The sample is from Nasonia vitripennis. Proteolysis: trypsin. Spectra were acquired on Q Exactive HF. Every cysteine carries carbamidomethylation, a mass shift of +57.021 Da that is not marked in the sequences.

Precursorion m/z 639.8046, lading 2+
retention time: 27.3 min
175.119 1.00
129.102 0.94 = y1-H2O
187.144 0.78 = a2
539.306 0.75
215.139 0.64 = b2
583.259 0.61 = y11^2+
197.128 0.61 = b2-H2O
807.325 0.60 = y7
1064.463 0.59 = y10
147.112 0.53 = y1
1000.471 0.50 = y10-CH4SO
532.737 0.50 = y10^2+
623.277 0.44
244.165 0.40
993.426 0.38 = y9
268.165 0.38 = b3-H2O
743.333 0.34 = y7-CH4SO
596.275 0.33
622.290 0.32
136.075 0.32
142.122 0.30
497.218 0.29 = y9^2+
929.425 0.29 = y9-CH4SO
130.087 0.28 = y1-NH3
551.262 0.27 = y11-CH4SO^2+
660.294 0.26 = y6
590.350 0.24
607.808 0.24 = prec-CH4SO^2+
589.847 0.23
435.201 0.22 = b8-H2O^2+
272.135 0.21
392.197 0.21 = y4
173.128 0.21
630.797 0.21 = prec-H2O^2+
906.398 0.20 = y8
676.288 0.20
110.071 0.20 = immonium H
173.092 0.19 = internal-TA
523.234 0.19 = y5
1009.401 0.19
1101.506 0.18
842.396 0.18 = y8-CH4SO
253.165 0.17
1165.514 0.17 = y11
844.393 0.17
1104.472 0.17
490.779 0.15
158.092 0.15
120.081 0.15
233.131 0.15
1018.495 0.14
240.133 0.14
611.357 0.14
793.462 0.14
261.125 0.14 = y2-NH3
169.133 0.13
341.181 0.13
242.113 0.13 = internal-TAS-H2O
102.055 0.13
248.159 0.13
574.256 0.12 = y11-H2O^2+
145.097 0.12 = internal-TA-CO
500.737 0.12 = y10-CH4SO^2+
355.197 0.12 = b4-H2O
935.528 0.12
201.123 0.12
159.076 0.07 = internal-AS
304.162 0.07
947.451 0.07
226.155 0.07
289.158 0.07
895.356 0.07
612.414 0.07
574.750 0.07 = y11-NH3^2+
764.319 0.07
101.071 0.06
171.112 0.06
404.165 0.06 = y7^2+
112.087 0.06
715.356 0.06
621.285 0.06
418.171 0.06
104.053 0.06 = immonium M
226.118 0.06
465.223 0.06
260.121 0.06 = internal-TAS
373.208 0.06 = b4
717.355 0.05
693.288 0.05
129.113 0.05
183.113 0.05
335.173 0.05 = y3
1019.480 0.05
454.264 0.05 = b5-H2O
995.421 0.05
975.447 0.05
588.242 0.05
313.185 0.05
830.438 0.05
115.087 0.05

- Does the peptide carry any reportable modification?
  Yes. To report: oxidation on M6.

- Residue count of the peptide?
  12 residues long.

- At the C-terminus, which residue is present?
  Lysine (K).

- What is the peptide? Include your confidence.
  ITASVM[Oxidation]HMGGMK
Match probability: 90%
Other contenders: ITASVMHM[Oxidation]GGMK (5%)